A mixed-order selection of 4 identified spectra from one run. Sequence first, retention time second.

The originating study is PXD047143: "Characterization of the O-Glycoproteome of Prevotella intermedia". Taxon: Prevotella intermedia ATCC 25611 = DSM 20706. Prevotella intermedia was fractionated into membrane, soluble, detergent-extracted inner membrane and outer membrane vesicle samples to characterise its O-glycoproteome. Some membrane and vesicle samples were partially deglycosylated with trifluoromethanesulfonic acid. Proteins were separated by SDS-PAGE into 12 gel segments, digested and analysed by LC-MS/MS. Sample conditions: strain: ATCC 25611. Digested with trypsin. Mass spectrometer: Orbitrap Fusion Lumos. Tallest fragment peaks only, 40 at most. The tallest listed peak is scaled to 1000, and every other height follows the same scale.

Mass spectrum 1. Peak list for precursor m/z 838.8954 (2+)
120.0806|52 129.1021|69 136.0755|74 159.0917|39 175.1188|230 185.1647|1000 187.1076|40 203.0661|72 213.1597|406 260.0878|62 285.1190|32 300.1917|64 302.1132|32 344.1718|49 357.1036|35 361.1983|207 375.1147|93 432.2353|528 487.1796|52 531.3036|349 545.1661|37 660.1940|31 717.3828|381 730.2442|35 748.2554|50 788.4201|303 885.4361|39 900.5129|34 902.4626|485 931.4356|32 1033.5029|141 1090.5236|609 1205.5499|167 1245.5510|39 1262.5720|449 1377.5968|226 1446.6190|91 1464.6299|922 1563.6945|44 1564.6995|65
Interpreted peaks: y1 175.1188, y2 361.1983, y3 432.2353, y4 531.3036, y5 717.3828, y6 788.4201, y7 902.4626, y8 1033.5029, y9 1090.5236, y10 1205.5499, y11 1262.5720, y12 1377.5968, y13 1464.6299, y14 1563.6945, b2 213.1597, b3 300.1917, b12 1245.5510, y2-NH3 344.1718, y7-NH3 885.4361, y13-H2O 1446.6190, a2 185.1647, internal-VS 187.1076, internal-SD 203.0661, internal-SDG 260.0878, internal-SDGN(deam) 375.1147, imm(W) 159.0917, y14 isotope 1564.6995
ID: IVSDGN(deam)GMNAWVAWR
Confidence in the match: 99%
Also possible: nothing close
RT (min): 47.3

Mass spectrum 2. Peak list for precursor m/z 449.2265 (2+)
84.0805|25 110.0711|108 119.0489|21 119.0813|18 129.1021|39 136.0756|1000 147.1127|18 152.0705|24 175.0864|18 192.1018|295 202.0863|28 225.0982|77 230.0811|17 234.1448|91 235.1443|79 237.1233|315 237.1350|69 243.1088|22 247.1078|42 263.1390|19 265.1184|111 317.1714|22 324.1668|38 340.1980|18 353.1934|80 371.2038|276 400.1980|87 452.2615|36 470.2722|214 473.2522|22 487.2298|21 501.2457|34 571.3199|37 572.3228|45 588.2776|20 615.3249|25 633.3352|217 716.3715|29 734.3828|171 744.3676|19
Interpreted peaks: y1 147.1127, y2 234.1448, y5 633.3352, y5++ 317.1714, y6 734.3828, b2 265.1184, y1-H2O 129.1021, y5-H2O 615.3249, y6-H2O 716.3715, b2-H2O 247.1078, a2 237.1233, internal-VWN 400.1980, internal-VWNS 487.2298, internal-TVWN 501.2457, imm(K-NH3) 84.0805, imm(Y) 136.0756
ID: YTVWNSK
Confidence in the match: 90%
Also possible: nothing close
RT (min): 21.8

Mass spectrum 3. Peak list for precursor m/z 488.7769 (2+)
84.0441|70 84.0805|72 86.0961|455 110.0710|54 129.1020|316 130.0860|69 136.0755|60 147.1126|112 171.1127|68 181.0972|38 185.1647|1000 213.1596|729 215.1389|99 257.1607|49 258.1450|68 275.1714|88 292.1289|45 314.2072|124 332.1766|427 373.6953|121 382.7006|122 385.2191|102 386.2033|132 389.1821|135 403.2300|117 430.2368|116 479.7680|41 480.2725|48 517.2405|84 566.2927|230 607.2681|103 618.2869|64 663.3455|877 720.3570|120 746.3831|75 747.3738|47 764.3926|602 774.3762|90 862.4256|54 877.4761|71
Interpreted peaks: y1 147.1126, y2 275.1714, y3 403.2300, y4 566.2927, y5 663.3455, y5++ 332.1766, y6 764.3926, y6++ 382.7006, y7 877.4761, b2 213.1596, b3 314.2072, y1-H2O 129.1020, y1-NH3 130.0860, y2-H2O 257.1607, y2-NH3 258.1450, y3-H2O 385.2191, y3-NH3 386.2033, y6-H2O 746.3831, y6-NH3 747.3738, y6-H2O++ 373.6953, y7-H2O++ 430.2368, a2 185.1647, p-H2O++ 479.7680, internal-LT 215.1389, internal-YQ 292.1289, internal-PYQ 389.1821, internal-PYQQ 517.2405, imm(Q-NH3) 84.0441, imm(K-NH3) 84.0805, imm(L/I) 86.0961, imm(Y) 136.0755, p-H2O++ isotope 480.2725
ID: VLTPYQQK
Confidence in the match: 99%
Also possible: nothing close
RT (min): 25.2

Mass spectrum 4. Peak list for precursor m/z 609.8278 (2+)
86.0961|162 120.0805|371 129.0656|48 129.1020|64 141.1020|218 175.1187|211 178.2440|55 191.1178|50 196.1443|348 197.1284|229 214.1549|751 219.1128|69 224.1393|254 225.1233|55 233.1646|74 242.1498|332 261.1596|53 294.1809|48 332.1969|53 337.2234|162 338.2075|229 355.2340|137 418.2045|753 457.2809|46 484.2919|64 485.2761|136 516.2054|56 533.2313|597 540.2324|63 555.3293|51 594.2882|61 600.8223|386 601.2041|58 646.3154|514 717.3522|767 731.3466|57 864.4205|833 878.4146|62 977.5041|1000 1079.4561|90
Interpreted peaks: y1 175.1187, y3 418.2045, y4 533.2313, y5 646.3154, y6 717.3522, y7 864.4205, y8 977.5041, b2 242.1498, b3 355.2340, y4-NH3 516.2054, b2-H2O 224.1393, b2-NH3 225.1233, b3-H2O 337.2234, b3-NH3 338.2075, b4-H2O 484.2919, b4-NH3 485.2761, b5-H2O 555.3293, a2 214.1549, p-H2O++ 600.8223, internal-FA-CO 191.1178, internal-FA 219.1128, internal-LF-CO 233.1646, internal-LF 261.1596, internal-LFA 332.1969, imm(L/I) 86.0961, imm(F) 120.0805
ID: QILFALN(deam)QDR
Confidence in the match: 95%
Also possible: nothing close
RT (min): 44.6